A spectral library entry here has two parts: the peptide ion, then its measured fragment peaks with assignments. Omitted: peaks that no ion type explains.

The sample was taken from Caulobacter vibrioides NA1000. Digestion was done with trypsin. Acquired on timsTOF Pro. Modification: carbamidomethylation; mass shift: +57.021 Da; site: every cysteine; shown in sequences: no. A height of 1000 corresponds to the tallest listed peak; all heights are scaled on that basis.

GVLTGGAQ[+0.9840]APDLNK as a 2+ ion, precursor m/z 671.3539
428.248,284 "b5+";
584.302,894 "y12-H2O++";
642.846,210 "y13++";
657.354,1000 "y6+";
756.385,198 "b9+";
786.397,184 "y7+";
914.455,221 "y9+";
971.477,592 "y10+";
1072.526,968 "y11+"
Estimated probability: 99%

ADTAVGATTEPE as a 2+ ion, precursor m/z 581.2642
245.111,1000 "y2+";
270.104,169 "b3-H2O+";
288.116,95 "b3+";
341.142,200 "b4-H2O+";
356.144,97 "y3-H2O+";
359.152,385 "b4+";
374.154,108 "y3+";
430.225,75 "a5+";
440.214,248 "b5-H2O+";
458.222,481 "b5+";
515.245,168 "b6+";
568.270,241 "b7-H2O+";
576.249,255 "y5+";
586.283,242 "b7+";
669.317,95 "b8-H2O+";
687.333,337 "b8+";
704.307,333 "y7+";
803.376,280 "y8+";
899.410,419 "b10-H2O+";
917.421,226 "b10+"
Estimated probability: 99%

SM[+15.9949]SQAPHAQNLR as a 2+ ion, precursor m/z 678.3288
402.248,134 "y3+";
418.225,67 "y7++";
418.728,69 "y7++ isotope";
434.214,72 "internal-QAPH";
450.160,56 "b4+";
453.745,71 "y8++";
504.183,70 "b5-NH3+";
521.198,411 "b5+";
530.299,100 "y4+";
552.778,64 "y10-NH3++";
601.337,391 "y5+";
669.806,61 "prec-NH3++";
738.401,159 "y6+";
755.316,82 "b7+";
818.415,74 "y7-NH3+";
835.457,1000 "y7+";
906.492,385 "y8+";
1121.584,284 "y10+"
Estimated probability: 99%

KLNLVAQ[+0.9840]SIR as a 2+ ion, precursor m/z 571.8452
242.183,14 "b2+";
327.201,13 "internal-NLV";
339.202,12 "b3-NH3+";
356.228,15 "b3+";
375.233,48 "y3+";
469.309,23 "b4+";
504.281,17 "y4+";
568.374,26 "b5+";
575.315,116 "y5+";
639.410,14 "b6+";
674.380,158 "y6+";
787.470,81 "y7+";
901.506,152 "y8+";
1014.591,99 "y9+";
1142.687,1000 "prec+"
Estimated probability: 99%

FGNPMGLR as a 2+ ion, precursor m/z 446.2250
398.190,78 "b4-H2O+";
476.264,282 "y4+";
556.288,172 "y5-NH3+";
573.316,1000 "y5+";
687.358,214 "y6+";
744.382,410 "y7+"
Estimated probability: 99%

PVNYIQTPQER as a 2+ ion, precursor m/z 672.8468
391.196,202 "internal-NYI";
474.232,229 "b4+";
529.280,219 "y4+";
613.292,202 "y5-NH3+";
615.325,222 "y10-H2O++";
630.306,145 "y5+";
664.341,357 "prec-NH3++";
715.370,148 "b6+";
758.376,1000 "y6+";
871.453,414 "y7+";
1148.564,684 "y9+"
Estimated probability: 99%